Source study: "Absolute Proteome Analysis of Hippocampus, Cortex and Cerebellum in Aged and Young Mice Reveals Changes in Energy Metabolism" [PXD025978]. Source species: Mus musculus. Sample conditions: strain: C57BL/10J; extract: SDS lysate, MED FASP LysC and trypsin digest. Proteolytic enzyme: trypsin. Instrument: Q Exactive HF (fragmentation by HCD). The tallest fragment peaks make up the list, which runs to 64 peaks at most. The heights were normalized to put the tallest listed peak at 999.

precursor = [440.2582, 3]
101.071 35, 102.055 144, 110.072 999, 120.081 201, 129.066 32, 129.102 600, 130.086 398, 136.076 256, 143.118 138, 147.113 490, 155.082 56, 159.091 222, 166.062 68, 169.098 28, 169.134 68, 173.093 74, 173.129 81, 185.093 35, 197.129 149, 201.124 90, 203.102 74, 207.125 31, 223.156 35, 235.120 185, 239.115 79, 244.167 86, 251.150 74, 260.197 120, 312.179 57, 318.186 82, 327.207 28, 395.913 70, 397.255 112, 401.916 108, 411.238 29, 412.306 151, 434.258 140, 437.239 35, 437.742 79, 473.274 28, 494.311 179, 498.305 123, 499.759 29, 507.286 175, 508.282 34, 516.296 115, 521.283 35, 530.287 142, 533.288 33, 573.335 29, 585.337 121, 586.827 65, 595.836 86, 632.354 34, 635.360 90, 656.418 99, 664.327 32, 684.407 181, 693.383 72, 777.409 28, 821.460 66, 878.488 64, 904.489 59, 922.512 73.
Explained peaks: 110.07: imm. H; 129.10: y1-H2O; 147.11: y1; 130.09: y1-NH3; 684.41: b6; 530.29: b9++; 434.26: prec-H2O+++; 498.31: b4; 585.34: b5; 260.20: y2; 397.26: y3; 401.92: y10+++; 635.36: y5; 201.12: a2; 318.19: y5++; 239.12: int. HT; 251.15: int. HL; 922.51: b8; 821.46: b7; 586.83: b10++; 904.49: b8-H2O; 223.16: int. HL-CO; 521.28: b9-H2O++; 411.24: b7++
Candidates:
#1 DLRLSVHTHLK (secure)
Modified residues: none | Molecular formula: C58H99N19O16 | Theoretical neutral mass: 1317.7517 Da | Precursor mass error: +0.8 ppm | Matched intensity: 56% | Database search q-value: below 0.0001